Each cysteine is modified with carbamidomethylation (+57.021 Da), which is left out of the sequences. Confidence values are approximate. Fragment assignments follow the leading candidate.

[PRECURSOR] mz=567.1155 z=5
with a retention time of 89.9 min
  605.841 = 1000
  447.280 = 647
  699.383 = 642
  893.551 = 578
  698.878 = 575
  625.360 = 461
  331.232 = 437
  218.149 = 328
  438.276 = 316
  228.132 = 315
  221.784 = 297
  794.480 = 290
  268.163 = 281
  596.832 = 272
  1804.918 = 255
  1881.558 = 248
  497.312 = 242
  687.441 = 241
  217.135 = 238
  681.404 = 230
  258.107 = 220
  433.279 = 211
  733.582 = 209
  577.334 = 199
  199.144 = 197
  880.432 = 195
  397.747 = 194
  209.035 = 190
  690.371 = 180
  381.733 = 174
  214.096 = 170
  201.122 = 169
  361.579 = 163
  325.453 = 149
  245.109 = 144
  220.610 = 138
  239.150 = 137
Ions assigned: 218.15 [y2 +AK]; 331.23 [y3 +I]; 687.44 [y6 +IKD]; 577.33 [y10++]; 605.84 [y11++ +G]; 698.88 [y12++ +W]; 681.40 [b6]; 794.48 [b7 +I]; 397.75 [b7++]; 893.55 [b8 +V]; 447.28 [b8++]; 625.36 [b11++ +VQE]; 201.12 [y2-NH3]; 596.83 [y11-H2O++]; 690.37 [y12-NH3++]; 438.28 [b8-H2O++]; 199.14 [internal-VV]; 228.13 [internal-VQ]; 258.11 [internal-QE]; 268.16 [internal-PAV]; 699.38 [y12++ isotope]
Top hit: EKRPAVIVVQEWWGLTDHIKDIAK
Reliability: probable, 90%
Alternative assignments: none
Elemental formula: C131H207N35O35
Calculated monoisotopic mass: 2830.5494 Da
Explained intensity: 71%
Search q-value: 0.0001
Protein: Dienelactone hydrolase-like enzyme (NITMOv2_1414, A0A0K2GA41)
Protein positions: 31-54
Species: Nitrospira moscoviensis
Residues whose order the peaks leave open: E1-V6, V9-E11, L15-H18, I19-D21, A23-K24

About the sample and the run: Derived from Nitrospira moscoviensis. The sample: run type: fraction series; strain: M-1; genome: NZ_CP011801.1; material: cells; medium: NOB mineral salts medium with nitrite; setting: membrane bioreactor, steady state; extract: soluble protein fraction, high pH reversed-phase fractionated; fraction: high pH fraction 7. Proteolysis was carried out with trypsin. Mass spectrometer: Q Exactive.